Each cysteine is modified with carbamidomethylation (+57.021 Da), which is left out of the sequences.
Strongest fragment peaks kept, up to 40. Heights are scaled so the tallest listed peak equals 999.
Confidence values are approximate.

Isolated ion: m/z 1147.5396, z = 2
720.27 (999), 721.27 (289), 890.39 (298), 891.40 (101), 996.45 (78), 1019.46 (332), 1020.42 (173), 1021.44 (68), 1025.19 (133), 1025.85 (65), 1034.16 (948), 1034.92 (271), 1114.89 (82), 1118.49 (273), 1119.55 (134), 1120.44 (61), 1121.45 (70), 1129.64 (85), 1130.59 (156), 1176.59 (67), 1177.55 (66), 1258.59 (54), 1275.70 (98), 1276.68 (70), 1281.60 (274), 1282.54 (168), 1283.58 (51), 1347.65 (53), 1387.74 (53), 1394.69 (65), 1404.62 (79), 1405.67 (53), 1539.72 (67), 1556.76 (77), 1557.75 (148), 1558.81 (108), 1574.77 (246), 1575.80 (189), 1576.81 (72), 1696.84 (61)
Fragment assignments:
y6 720.27
y8 890.39
y9 1019.46
y10 1118.49
y11 1281.60
y12 1394.69
y15 1696.84
y19++ 1034.16
b11 1176.59
b12 1275.70
b13 1404.62
b15 1574.77
y19-H2O++ 1025.19
b10-NH3 996.45
b12-NH3 1258.59
b13-NH3 1387.74
b15-H2O 1556.76
b15-NH3 1557.75
y6 iso1 721.27
y8 iso1 891.40
y9 iso1 1020.42
y10 iso1 1119.55
b12 iso1 1276.68
y11 iso1 1282.54
b13 iso1 1405.67
b15-NH3 iso1 1558.81
b15 iso1 1575.80
Top hit: NLPSDASNTLYVEGLPSNCSR [90%]
Modifications: only the fixed ones; Chemical formula: C95H152N28O36S; Calculated monoisotopic mass: 2293.0645 Da; Intensity explained: 83%; Bonds covered: 8 of 20; Order taken from the database: N1-L2, P3-A6, S7-T9, G14-L15, P16-R21

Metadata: The specimen is from Arabidopsis thaliana. Digestion was done with trypsin. Instrument = LTQ Orbitrap Velos. MS2 resolution: low (0.5 m/z tolerance).